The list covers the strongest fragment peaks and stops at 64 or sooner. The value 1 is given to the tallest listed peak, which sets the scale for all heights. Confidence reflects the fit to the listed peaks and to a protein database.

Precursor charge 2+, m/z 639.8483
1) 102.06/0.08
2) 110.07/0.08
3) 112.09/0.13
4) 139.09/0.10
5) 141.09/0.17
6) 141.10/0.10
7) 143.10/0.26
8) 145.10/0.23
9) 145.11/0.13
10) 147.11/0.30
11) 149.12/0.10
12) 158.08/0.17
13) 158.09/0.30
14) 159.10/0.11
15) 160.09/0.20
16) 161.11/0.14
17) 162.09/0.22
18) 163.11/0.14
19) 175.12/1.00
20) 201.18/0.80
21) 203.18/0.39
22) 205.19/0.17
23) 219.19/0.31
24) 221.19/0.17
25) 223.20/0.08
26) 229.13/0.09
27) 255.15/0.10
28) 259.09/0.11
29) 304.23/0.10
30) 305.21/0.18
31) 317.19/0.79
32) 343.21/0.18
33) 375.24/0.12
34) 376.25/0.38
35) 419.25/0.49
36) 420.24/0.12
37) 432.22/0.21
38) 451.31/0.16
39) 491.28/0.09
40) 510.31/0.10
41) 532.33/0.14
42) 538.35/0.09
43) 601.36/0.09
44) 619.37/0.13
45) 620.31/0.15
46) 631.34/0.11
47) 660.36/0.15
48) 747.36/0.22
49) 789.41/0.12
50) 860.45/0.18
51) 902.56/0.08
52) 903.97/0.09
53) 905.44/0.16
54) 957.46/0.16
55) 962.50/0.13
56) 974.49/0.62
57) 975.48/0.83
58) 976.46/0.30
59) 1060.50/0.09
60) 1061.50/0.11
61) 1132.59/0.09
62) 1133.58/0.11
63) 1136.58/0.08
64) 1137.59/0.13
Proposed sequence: [iTRAQ8plex]-NLSVEDAAR (confidence 0.99)
PTMs: an iTRAQ 8-plex tag on the N-terminus
Calculated monoisotopic mass: 1277.6882 Da
Intensity explained: 30%
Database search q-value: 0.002
Measured neutral mass: 1277.682 Da
Order not fixed by the main ion series: V4-E5
Annotated peaks: {"102.06": "Imm-E", "112.09": "Imm-R-NH3", "158.09": "y(1)-NH3", "175.12": "y(1)", "229.13": "y(2)-NH3", "317.19": "y(3)", "419.25": "b(1)", "432.22": "y(4)", "532.33": "b(2)", "601.36": "b(3)-H2O", "619.37": "b(3)", "631.34": "prec-NH3++", "747.36": "y(7)", "860.45": "y(8)", "962.50": "b(6)"}

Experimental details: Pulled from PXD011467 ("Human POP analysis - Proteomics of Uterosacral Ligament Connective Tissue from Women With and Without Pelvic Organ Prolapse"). Taxonomy: Homo sapiens. Sample details: material: uterosacral ligament connective tissue. Proteolysis: trypsin. What were the spectra measured on? Q Exactive.